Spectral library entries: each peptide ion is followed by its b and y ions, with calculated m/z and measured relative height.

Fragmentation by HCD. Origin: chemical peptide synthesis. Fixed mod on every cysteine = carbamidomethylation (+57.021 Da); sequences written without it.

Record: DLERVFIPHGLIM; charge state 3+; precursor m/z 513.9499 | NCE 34
150.058	49	y1
229.118	2	b2
257.635	1	b4++
263.142	3	y2
307.169	1	b5++
380.703	2	b6++
433.248	1	y4
437.245	3	b7++
485.771	4	b8++
514.262	9	b4
554.301	24	b9++
570.307	1	y5
582.812	100	b10++
613.330	5	b5
639.354	34	b11++
656.366	3	y11++
667.360	6	y6
695.896	5	b12++
760.399	14	b6
780.444	1	y7
873.483	34	b7
970.536	1	b8
1107.595	1	b9
1164.616	1	b10

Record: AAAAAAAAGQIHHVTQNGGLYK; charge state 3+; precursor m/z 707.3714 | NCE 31
143.081	52	b2
147.113	29	y1
212.134	25	y3++
214.119	79	b3
285.156	79	b4
310.176	16	y2
356.193	46	b5
427.230	33	b6
498.267	15	b7
569.304	9	b8
571.297	8	b13++
627.323	16	y11++
683.865	11	y12++
776.405	59	y14++
811.924	55	y15++
847.442	83	y16++
880.452	15	y8
882.961	100	y17++
918.479	99	y18++
953.998	46	y19++
989.516	24	y20++
1116.580	18	y10
1253.639	15	y11

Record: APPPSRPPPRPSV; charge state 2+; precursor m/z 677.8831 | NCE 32
169.097	69	b2
266.150	14	b3
302.171	21	y3
400.724	4	b8++
450.235	4	b5
527.301	98	b10++
545.312	4	y10++
555.325	3	y5
593.838	47	y11++
606.336	53	b6
619.344	21	b12++
642.365	47	y12++
652.378	5	y6
703.389	4	b7
749.430	100	y7
992.564	4	y9
1053.595	4	b10
1089.616	19	y10
1186.669	25	y11

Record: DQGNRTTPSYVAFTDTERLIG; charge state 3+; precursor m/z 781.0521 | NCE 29
189.123	23	y2
244.093	21	b2
387.180	5	b7++
458.309	14	y4
479.223	15	b9++
526.275	4	y9++
560.755	87	b10++
587.351	14	y5
610.289	63	b11++
645.807	36	b12++
688.399	32	y6
719.341	6	b13++
773.354	47	b7
803.426	51	y7
904.473	76	y8
957.438	26	b9
1020.474	76	b18++
1049.532	7	y19++
1051.542	91	y9
1077.016	100	b19++
1120.502	79	b10
1122.579	66	y10
1219.570	22	b11
1221.647	8	y11
1290.607	28	b12

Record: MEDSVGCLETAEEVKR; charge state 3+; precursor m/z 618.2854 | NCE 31
175.119	22	y1
261.090	65	b2
303.214	9	y2
376.117	18	b3
402.282	12	y3
416.730	7	y7++
463.149	8	b4
481.251	7	y8++
531.325	16	y4
537.793	14	y9++
562.218	3	b5
617.808	23	y10++
646.319	100	y11++
660.367	31	y5
695.853	37	y12++
731.405	37	y6
739.369	46	y13++
779.270	3	b7
796.883	96	y14++
832.452	73	y7
861.404	55	y15++
961.495	61	y8
1074.579	38	y9
1234.610	10	y10
1291.631	29	y11

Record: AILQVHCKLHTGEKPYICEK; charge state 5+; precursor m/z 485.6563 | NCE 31
147.113	89	y1
185.128	44	b2
405.197	46	y6++
436.186	29	y3
469.244	19	y7++
492.250	21	y12+++
549.270	24	y4
588.292	30	y14+++
612.800	44	y10++
633.978	75	y15+++
667.001	100	y16+++
709.687	25	y17+++
712.333	33	y5
809.386	27	y6
881.934	22	y14++

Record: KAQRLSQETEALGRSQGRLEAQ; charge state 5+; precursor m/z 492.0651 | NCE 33
147.076	100	y1
200.139	9	b2
218.114	3	y2
342.711	6	b6++
406.741	14	b7++
460.240	4	y4
471.262	32	b8++
472.251	7	y13+++
521.786	20	b9++
522.781	3	y9++
548.948	4	y15+++
551.292	32	y10++
586.307	21	b10++
591.634	8	y16+++
595.318	5	b16+++
607.834	31	y11++
614.326	7	b17+++
616.341	9	y5
621.826	13	b11++
643.352	34	y12++
707.873	6	y13++
710.373	5	y19+++
758.397	5	y14++

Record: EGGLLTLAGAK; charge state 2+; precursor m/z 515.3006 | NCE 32
147.113	6	y1
187.071	3	b2
218.150	4	y2
244.093	12	b3
275.171	18	y3
337.216	2	y7++
346.208	27	y4
357.177	4	b4
459.293	27	y5
470.261	1	b5
560.340	100	y6
673.424	77	y7
786.508	5	y8
843.530	8	y9
900.551	6	y10

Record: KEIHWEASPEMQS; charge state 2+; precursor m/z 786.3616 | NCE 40
106.050	38	y1
234.108	47	y2
258.145	17	b2
365.149	14	y3
371.229	30	b3
412.208	17	b6++
447.727	14	b7++
491.243	32	b8++
508.288	100	b4
539.769	13	b9++
591.244	16	y5
604.291	6	b10++
694.367	46	b5
823.410	38	b6
894.447	28	b7
981.479	60	b8
1207.574	26	b10
1338.615	4	b11